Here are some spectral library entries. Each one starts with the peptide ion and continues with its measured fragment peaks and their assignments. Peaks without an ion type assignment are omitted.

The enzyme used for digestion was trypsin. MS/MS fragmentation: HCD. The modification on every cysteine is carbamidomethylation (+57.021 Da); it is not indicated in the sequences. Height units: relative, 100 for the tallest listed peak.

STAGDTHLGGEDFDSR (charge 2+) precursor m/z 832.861
MZ: 158.0923 | intensity: 2.7 | annotation: y1-NH3
MZ: 161.0918 | intensity: 3.9 | annotation: a2
MZ: 171.0765 | intensity: 8.2 | annotation: b2-H2O
MZ: 175.1191 | intensity: 6.9 | annotation: y1
MZ: 189.0869 | intensity: 6.6 | annotation: b2
MZ: 211.1181 | intensity: 2.4 | annotation: int. TH-CO
MZ: 223.1551 | intensity: 4.2 | annotation: int. HL-CO
MZ: 239.1142 | intensity: 10.6 | annotation: int. TH
MZ: 242.1135 | intensity: 6.9 | annotation: b3-H2O
MZ: 244.0917 | intensity: 3.0 | annotation: int. AGD
MZ: 245.1236 | intensity: 3.6 | annotation: y2-NH3
MZ: 251.1499 | intensity: 5.2 | annotation: int. HL
MZ: 262.1510 | intensity: 100.0 | annotation: y2
MZ: 345.1430 | intensity: 3.2 | annotation: int. TAGD
MZ: 352.1992 | intensity: 4.9 | annotation: int. THL
MZ: 360.1479 | intensity: 9.3 | annotation: y3-NH3
MZ: 377.1789 | intensity: 3.0 | annotation: y3
MZ: 411.1629 | intensity: 2.6 | annotation: int. GDTH
MZ: 414.1609 | intensity: 2.2 | annotation: b5-H2O
MZ: 432.1692 | intensity: 3.2 | annotation: b5
MZ: 515.2107 | intensity: 3.0 | annotation: b6-H2O
MZ: 524.2474 | intensity: 20.3 | annotation: y4
MZ: 533.2190 | intensity: 3.6 | annotation: b6
MZ: 566.7545 | intensity: 11.6 | annotation: y10 2+
MZ: 617.2777 | intensity: 9.1 | annotation: y11 2+
MZ: 639.2745 | intensity: 7.0 | annotation: y5
MZ: 642.2849 | intensity: 12.4 | annotation: a7
MZ: 652.2676 | intensity: 9.5 | annotation: b7-H2O
MZ: 670.2802 | intensity: 20.1 | annotation: b7
MZ: 703.3065 | intensity: 5.2 | annotation: y13 2+
MZ: 738.8215 | intensity: 6.8 | annotation: y14 2+
MZ: 755.3701 | intensity: 8.5 | annotation: a8
MZ: 765.3532 | intensity: 4.7 | annotation: b8-H2O
MZ: 768.3195 | intensity: 2.3 | annotation: y6
MZ: 783.3621 | intensity: 13.5 | annotation: b8
MZ: 823.8559 | intensity: 9.1 | annotation: parent-H2O 2+
MZ: 825.3392 | intensity: 10.8 | annotation: y7
MZ: 840.3799 | intensity: 2.9 | annotation: b9
MZ: 882.3589 | intensity: 69.1 | annotation: y8
MZ: 995.4424 | intensity: 38.6 | annotation: y9
MZ: 1026.4545 | intensity: 2.2 | annotation: b11
MZ: 1132.5009 | intensity: 14.4 | annotation: y10
MZ: 1141.4647 | intensity: 3.8 | annotation: b12
MZ: 1233.5579 | intensity: 5.6 | annotation: y11
MZ: 1403.5720 | intensity: 7.2 | annotation: b14
MZ: 1476.6249 | intensity: 2.2 | annotation: y14
MZ: 1477.6368 | intensity: 2.5 | annotation: y14 iso1
Reliability: high, 99%